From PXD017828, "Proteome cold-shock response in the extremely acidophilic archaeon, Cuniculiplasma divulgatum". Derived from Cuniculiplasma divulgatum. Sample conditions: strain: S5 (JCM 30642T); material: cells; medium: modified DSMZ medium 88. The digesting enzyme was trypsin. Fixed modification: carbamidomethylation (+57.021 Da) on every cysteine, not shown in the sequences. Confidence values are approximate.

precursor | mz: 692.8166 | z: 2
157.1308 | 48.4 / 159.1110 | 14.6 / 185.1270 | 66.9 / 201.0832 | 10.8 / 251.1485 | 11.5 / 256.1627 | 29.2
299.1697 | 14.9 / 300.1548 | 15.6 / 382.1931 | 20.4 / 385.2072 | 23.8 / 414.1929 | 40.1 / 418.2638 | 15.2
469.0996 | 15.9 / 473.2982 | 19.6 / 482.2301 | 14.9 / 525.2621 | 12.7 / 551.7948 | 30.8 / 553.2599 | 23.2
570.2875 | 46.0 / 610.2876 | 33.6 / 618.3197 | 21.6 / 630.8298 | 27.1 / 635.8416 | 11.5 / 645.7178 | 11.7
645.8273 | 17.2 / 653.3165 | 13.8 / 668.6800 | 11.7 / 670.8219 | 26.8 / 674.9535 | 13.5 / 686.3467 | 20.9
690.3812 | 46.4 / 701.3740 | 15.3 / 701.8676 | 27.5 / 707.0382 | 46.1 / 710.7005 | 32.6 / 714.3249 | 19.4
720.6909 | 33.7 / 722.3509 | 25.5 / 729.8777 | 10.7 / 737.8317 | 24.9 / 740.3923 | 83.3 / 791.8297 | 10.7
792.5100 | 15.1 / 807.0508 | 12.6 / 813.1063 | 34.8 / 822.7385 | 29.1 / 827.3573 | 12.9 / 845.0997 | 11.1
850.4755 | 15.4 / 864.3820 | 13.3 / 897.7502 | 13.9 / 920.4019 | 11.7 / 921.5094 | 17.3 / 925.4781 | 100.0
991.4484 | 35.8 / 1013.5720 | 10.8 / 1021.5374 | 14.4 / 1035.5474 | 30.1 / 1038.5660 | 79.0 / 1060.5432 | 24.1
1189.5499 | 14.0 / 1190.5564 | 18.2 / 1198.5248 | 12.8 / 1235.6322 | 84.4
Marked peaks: y10 = 1198.52, a2 = 159.11
Top candidate: SVEDMVDFMVGR
Conf.: weak, 60%
Observed mass: 1383.619 Da